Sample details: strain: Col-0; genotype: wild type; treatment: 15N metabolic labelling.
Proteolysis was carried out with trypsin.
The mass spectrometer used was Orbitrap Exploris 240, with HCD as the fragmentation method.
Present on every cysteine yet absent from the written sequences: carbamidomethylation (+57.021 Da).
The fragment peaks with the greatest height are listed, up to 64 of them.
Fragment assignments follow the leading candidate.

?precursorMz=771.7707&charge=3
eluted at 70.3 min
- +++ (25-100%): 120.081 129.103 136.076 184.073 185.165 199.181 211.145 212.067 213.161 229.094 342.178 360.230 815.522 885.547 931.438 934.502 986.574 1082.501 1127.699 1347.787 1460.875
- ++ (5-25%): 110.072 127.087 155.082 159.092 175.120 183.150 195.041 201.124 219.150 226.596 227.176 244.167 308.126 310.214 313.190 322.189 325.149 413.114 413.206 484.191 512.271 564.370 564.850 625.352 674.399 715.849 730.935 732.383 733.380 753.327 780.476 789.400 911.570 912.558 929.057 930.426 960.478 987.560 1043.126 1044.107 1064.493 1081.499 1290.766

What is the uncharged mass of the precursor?
2312.290 Da, obtained as 3 × (m/z − 1.00728).

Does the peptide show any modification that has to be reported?
The answer is no.

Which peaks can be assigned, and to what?
y1 = 175.120 | y7 = 815.522 | y10 = 1127.699 | y11 = 1290.766 | y12 = 1347.787 | y12++ = 674.399 | y13 = 1460.875 | y13++ = 730.935 | y14++ = 780.476 | y16++ = 885.547 | y17++ = 929.057 | y18++ = 986.574 | y19++ = 1043.126 | b2 = 229.094 | b3 = 342.178 | b2-NH3 = 212.067 | b3-NH3 = 325.149 | int PL-CO = 183.150 | int LV-CO = 185.165 | int PL = 211.145 | int LV = 213.161 | int PLV = 310.214 | int PSK = 313.190 | int LDSP = 413.206 | imm(F) = 120.081 | imm(Y) = 136.076

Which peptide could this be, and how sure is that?
NNLDSPLVLGYPSKPIGLFIR
Reliability: 99%
Other candidates: -